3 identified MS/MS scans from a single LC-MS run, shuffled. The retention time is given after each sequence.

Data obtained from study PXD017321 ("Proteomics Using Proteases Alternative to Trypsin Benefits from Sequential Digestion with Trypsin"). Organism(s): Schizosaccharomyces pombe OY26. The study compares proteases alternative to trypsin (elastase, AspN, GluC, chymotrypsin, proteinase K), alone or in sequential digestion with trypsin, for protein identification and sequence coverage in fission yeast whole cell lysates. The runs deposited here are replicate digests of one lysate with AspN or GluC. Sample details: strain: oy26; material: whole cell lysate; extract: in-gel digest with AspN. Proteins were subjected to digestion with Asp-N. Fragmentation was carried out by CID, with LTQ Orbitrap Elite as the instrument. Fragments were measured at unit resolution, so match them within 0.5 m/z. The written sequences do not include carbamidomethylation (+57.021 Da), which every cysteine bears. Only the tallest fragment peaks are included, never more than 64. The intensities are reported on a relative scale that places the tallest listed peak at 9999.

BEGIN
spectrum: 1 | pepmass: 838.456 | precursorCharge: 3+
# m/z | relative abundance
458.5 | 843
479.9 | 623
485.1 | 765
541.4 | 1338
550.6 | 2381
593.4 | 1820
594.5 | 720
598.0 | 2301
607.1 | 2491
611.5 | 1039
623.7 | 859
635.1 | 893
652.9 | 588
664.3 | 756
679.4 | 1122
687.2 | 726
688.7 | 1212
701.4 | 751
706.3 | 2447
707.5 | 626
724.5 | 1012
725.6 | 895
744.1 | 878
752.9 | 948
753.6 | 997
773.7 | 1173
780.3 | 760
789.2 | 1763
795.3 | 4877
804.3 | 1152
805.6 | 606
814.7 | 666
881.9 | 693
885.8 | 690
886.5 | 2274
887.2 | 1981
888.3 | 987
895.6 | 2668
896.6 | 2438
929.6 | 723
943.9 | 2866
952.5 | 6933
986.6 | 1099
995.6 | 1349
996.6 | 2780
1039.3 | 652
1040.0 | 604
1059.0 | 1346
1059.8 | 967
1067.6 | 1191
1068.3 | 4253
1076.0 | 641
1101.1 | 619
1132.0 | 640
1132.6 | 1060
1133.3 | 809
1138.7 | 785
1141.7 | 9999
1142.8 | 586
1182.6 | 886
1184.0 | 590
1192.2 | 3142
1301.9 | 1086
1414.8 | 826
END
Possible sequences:
  DRSVKDLATILYETALLSSGFTL 99%
Annotation:
ion	m/z
b10++	550.6
b11++	607.1
y6+	611.5
b17+++	635.1
b12-H2O++	679.4
b12++	688.7
b6+	701.4
y7+	724.5
b13-H2O++	744.1
b13++	752.9
b16-H2O++	886.5
b16++	895.6
b17++	952.5
b9+	986.6
b18++	995.6
b19++	1039.3
b20++	1067.6
y11+	1138.7
y13+	1414.8
Recorded at 131.6 min

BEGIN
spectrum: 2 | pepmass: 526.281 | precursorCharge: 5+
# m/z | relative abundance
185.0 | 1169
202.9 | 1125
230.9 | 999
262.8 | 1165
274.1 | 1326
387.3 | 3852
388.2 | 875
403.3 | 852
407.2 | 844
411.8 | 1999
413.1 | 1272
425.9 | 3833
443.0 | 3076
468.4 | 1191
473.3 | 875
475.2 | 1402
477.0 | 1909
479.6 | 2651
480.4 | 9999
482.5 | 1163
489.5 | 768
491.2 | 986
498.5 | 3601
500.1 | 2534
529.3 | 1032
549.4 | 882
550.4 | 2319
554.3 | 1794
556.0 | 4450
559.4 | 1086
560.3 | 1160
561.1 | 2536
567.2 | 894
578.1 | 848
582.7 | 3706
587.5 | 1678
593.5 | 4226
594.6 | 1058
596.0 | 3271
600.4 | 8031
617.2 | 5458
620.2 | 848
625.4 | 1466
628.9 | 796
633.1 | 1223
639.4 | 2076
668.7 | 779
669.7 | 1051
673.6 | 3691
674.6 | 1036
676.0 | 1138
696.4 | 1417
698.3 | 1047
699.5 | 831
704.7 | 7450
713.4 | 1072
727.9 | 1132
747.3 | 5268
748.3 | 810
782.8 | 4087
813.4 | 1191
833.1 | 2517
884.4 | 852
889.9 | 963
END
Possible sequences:
  DDASKPVHLTAFLGYKAGMTHIVR 99%
Annotation:
ion	m/z
b2+	230.9
y4++	262.8
y2+ or a3+	274.1
y3+	387.3
y3+ iso1	388.2
b8++	425.9
y8++	443.0
b9++	482.5
y13+++	498.5
y15+++	556.0
y16+++	593.5
y5+	625.4
b19+++	668.7
y12++	673.6
b13++	698.3
y19+++	704.7
b7+	713.4
y13++ or y20+++	747.3
y14++	782.8
y7+	813.4
y15++	833.1
y8+	884.4
Recorded at 75.8 min

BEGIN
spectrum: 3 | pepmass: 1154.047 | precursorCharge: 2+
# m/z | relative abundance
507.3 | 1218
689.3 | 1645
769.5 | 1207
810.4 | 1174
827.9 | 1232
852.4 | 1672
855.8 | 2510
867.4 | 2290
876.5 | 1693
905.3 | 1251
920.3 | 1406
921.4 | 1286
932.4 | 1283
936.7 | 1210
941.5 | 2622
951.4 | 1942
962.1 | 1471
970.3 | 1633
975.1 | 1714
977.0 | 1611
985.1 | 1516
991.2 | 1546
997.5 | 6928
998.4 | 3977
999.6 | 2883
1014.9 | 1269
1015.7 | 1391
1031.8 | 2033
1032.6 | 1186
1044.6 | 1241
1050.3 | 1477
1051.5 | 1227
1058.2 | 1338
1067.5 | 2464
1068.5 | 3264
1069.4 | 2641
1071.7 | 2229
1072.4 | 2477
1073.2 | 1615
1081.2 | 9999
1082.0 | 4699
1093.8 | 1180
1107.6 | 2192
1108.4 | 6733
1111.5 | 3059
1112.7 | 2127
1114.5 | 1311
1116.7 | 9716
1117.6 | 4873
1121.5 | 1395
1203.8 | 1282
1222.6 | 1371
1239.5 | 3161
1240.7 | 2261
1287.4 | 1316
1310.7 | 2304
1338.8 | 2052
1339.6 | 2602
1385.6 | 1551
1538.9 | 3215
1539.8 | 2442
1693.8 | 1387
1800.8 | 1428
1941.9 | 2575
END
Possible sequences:
  DEYVYVSLVQNPERFTGYAG 99%
Annotation:
ion	m/z
b4+	507.3
b6+	769.5
a8+	941.5
b8-H2O+	951.4
y9+	997.5
y9+ iso1	998.4
b9-H2O+	1050.3
b9-H2O+ iso1	1051.5
b9+	1068.5
b9+ iso1	1069.4
b18++	1081.2
y10+	1111.5
y10+ iso1	1112.7
b19++	1116.7
y11-NH3+	1222.6
y11+	1239.5
y11+ iso1	1240.7
b11+	1310.7
y12+	1338.8
y14+	1538.9
y14+ iso1	1539.8
y16+	1800.8
Recorded at 106.6 min